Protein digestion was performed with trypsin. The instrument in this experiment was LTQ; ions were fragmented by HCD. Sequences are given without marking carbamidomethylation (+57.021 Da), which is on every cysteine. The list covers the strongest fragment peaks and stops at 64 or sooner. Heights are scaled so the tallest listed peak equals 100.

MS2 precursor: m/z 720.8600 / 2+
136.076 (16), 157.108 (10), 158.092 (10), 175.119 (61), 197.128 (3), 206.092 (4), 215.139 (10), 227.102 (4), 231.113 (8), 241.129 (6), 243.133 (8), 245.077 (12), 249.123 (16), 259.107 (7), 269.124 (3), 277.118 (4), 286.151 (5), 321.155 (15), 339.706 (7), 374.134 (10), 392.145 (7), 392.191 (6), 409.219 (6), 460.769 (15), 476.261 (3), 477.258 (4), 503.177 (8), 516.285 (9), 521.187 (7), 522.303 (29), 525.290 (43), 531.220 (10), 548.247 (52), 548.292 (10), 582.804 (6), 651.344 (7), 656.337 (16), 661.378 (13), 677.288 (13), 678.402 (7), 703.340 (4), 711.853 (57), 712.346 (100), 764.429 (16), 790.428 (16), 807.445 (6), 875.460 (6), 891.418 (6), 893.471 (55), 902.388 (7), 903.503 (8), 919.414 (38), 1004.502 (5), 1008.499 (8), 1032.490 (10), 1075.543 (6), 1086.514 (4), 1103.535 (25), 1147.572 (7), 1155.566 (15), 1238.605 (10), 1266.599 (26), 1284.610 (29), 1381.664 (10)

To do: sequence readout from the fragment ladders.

The precursor sits at m/z 720.8600 with charge 2+, so the neutral mass is 1439.705 Da.

Starting from water plus a proton (19.018), the y series reads from the C-terminus:
y1 175.119: +156.101 = R
y3 409.219: +234.100 = tentatively A + Y, or F + S, or H + P, order unknown
y4 522.303: +113.084 = L/I
y5 651.344: +129.041 = E
y6 764.429: +113.085 = L/I
y7 893.471: +129.042 = E
y8 1008.499: +115.028 = D
y9 1155.566: +147.067 = F
y10 1284.610: +129.044 = E
Gap from the last y ion to MH+: 156.10 = R

Series: b; read from: N-terminus; start: a proton (1.007):
b2 286.151: +285.144 = tentatively E + R, or V + W, order unknown
b4 548.247: +262.096 = tentatively D + F, or M + M, order unknown
b5 677.288: +129.041 = E
b7 919.414: +242.126 = tentatively E + L/I, or K + N, order unknown
b8 1032.490: +113.076 = L/I
b9 1103.535: +71.045 = A
b10 1266.599: +163.064 = Y
The gap from the last b ion to the whole peptide (MH+, less water) is 156.10, which corresponds to R

For the matched peptide, REFDEIELAYR, the calculated mass is 1439.704 Da. The ladders do not distinguish L from I.

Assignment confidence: confident
Interpreted peaks:
- imm. Y, 136.076
- y1-H2O+, 157.108
- y1-NH3+, 158.092
- y1+, 175.119
- internal EI-CO, 215.139
- internal EI, 243.133
- internal DE, 245.077
- internal EF-CO, 249.123
- internal EF-H2O, 259.107
- b2-NH3+, 269.124
- internal EF, 277.118
- b2+, 286.151
- y2-NH3+, 321.155
- internal EFD-H2O, 374.134
- internal EFD, 392.145
- y3-NH3+, 392.191
- y3+, 409.219
- internal EFDE, 521.187
- y4+, 522.303
- b4-NH3+, 531.220
- b4+, 548.247
- y5+, 651.344
- b5+, 677.288
- p-H2O++, 711.853
- p-NH3++, 712.346
- y6+, 764.429
- y7-H2O+, 875.460
- a7+, 891.418
- y7+, 893.471
- b7-NH3+, 902.388
- b7+, 919.414
- a8+, 1004.502
- y8+, 1008.499
- b8+, 1032.490
- a9+, 1075.543
- b9-NH3+, 1086.514
- b9+, 1103.535
- y9+, 1155.566
- a10+, 1238.605
- b10+, 1266.599
- y10+, 1284.610